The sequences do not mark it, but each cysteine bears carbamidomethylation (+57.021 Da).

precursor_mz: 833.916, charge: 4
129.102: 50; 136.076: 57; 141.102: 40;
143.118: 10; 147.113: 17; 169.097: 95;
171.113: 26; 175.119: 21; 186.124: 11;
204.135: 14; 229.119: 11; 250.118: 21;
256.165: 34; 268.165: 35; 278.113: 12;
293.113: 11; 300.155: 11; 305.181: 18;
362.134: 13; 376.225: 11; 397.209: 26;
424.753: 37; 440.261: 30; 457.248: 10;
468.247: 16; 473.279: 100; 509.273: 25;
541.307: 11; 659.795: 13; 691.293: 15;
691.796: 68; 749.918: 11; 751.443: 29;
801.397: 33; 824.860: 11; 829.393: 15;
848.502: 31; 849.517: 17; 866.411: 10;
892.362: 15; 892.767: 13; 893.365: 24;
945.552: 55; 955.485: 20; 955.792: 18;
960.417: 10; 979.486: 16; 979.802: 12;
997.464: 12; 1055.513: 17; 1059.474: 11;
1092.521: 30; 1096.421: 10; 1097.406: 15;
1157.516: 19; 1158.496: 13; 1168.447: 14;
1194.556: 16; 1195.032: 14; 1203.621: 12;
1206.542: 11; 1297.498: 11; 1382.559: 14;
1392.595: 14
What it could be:
1. PAVEASTGGEATQETGKEEAGKEEPPPLTPPAR selected as M+1	90%
Modified residues: none
Matched intensity: 45%
Order taken from the database: P1-A2, S6-T7, G8-K22, P27-L28, P30-A32
Peak annotations: y9++ (473.279), b2+ (169.097), y9+ (945.552), a2+ (141.102), y8++ (424.753), b3+ (268.165), y8+ (848.502), y4+ (440.261), y7+ (751.443), b4+ (397.209), int. AV (171.113), y1+ (175.119), b5+ (468.247), precursor-NH3++++ (829.393), y26+++ (892.767), y11+ (1203.621), y7++ (376.225), y5+ (541.307), int. GK (186.124), int. AVE (300.155), int. VE (229.119), int. AV-CO (143.118)

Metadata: Sample organism: Homo sapiens. The sample: strain: primary erythroid progenitor (CFU-E) cells; material: whole cell lysate; clinical group: healthy donor; treatment: unstimulated, growth factor deprived; method: label-free LC-MS/MS, Q Exactive. The protein sample was treated with trypsin for digestion. Ion dissociation was performed by HCD.